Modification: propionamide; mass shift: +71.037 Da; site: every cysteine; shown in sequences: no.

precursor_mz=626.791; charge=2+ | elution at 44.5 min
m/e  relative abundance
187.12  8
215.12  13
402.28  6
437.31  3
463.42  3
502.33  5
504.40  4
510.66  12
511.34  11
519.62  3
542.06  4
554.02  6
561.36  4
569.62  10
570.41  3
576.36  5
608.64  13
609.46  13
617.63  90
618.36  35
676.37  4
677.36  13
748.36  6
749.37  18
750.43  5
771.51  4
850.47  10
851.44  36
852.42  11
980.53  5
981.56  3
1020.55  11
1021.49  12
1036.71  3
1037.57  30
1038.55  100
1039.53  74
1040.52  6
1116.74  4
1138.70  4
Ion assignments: no ion series assigned
Likeliest peptide: unknown
Measured neutral mass: 1251.567 Da

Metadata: This one is from Clostridioides difficile 630. Recorded for this sample: strain: 630Δerm; material: cells; extract: cytosolic protein fraction; medium: brain heart infusion (BHI) complex medium; time: late exponential phase; internal standard: 15N-labelled cells grown on 15N-CDCM. The proteins had been digested by trypsin. The instrument was LTQ Orbitrap Velos, and the fragmentation method was CID. MS2 resolution: low (0.5 m/z tolerance).